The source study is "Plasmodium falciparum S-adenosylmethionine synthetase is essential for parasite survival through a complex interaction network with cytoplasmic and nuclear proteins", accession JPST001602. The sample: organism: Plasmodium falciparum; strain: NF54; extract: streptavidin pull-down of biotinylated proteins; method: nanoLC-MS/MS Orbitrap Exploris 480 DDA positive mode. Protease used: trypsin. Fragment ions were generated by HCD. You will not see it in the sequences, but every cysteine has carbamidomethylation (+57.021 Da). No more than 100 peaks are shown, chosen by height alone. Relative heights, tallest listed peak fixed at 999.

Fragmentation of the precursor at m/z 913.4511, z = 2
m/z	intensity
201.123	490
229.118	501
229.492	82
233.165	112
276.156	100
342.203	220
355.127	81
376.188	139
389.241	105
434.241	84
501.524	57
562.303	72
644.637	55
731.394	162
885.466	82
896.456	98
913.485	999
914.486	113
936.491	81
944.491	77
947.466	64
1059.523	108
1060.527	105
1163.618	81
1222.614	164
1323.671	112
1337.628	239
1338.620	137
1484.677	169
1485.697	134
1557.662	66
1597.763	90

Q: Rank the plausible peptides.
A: DILFDYDNVNDIIEK
Confidence: confident

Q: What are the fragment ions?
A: y2 276.156; y3 389.241; y6 731.394; y8 944.491; y9 1059.523; y10 1222.614; y11 1337.628; y12 1484.677; y13 1597.763; b2 229.118; b3 342.203; a2 201.123; internal-LFD 376.188; y9 iso1 1060.527